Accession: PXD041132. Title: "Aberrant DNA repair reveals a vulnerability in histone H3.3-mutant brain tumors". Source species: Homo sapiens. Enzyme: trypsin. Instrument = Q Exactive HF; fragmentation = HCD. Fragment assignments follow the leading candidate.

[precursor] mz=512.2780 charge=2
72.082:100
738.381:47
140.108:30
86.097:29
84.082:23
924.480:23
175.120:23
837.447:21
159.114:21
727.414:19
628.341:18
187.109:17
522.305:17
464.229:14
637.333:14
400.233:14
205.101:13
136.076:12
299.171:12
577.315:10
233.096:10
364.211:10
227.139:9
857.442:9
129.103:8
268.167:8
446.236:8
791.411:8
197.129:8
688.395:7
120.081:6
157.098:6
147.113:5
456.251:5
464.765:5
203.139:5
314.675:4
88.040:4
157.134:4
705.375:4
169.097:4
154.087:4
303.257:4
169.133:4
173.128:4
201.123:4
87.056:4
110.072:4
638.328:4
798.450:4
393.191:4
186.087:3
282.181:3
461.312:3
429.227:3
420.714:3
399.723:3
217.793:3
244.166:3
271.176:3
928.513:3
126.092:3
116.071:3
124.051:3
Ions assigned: 175.120: y1 +R; 522.305: y3 +YK[+56.0262]; 637.333: y4 +D; 738.381: y5 +T; 837.447: y6 +V; 924.480: y7 +S; 187.109: b2 +VS; 169.097: b2-H2O; 268.167: b3-H2O; 159.114: a2; 173.128: VT-CO internal; 201.123: VT internal; 72.082: immonium V; 88.040: immonium D; 136.076: immonium Y
Possible identities: {"VSVTDYK[+56.0262]R": "90%"}
Mods: propionylation on K7
Share of listed intensity explained: 46%
Bonds covered: 6 of 7
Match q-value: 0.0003
Precursor neutral mass: 1022.541 Da
Order taken from the database: Y6-K7